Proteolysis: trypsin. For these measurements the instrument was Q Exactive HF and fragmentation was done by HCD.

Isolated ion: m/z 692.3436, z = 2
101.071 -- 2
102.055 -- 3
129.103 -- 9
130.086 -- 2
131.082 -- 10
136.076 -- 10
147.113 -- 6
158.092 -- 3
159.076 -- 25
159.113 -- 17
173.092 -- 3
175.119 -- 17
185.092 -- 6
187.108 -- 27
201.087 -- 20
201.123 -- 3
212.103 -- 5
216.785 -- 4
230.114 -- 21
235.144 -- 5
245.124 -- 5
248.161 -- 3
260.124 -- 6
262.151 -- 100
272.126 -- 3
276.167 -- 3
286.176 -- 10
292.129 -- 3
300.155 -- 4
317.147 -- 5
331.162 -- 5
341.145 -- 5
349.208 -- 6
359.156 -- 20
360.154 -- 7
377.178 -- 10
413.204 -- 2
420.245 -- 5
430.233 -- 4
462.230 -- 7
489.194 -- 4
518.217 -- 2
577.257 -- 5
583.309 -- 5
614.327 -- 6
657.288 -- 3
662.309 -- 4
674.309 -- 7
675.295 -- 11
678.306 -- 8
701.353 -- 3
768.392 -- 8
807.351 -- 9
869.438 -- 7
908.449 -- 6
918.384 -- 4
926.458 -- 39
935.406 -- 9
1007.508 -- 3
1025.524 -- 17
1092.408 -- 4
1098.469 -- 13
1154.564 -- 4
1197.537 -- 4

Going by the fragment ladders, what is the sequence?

Precursor record: m/z 692.3436 | charge 2+ | neutral mass 1382.673 Da.

y-ion ladder, read starting at the C-terminus, from H2O plus a proton (19.018):
y1 147.113: +128.095 = K
y2 248.161: +101.048 = T
y3 349.208: +101.047 = T
y4 420.245: +71.037 = A
y5 583.309: +163.064 = Y
y7 768.392: +185.083 = tentatively A + N, or G + Q, order unknown
y8 869.438: +101.046 = T
y9 926.458: +57.020 = G
y10 1025.524: +99.066 = V
y11 1154.564: +129.040 = E
Taking the last y ion from MH+ leaves 229.12 = tentatively Q + T, order unknown

Series: b; read from: N-terminus; start: a proton (1.007):
b2 159.076: +158.069 = tentatively A + S, or G + T, order unknown
b3 230.114: +71.038 = A
b4 359.156: +129.042 = E

Sequence with mass gaps: [158.069]AEVGT[185.083]YATTK.

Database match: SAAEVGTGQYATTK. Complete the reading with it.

158.069: SA, 158.069 by calculation
185.083: GQ, 185.080 by calculation
The whole peptide comes to 1382.668 Da, against 1382.673 measured.

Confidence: near certain, 99%
Peak assignments:
y1	147.113
y2	248.161
y3	349.208
y4	420.245
y5	583.309
y7	768.392
y8	869.438
y9	926.458
y10	1025.524
y11	1154.564
b2	159.076
b3	230.114
b4	359.156
y1-18	129.103
y1-17	130.086
y9-18	908.449
y10-18	1007.508
b3-18	212.103
b4-18	341.145
a2	131.082
a4	331.162
internal-AAE	272.126
internal-AEV	300.155
imm Q	101.071
imm E	102.055
imm Y	136.076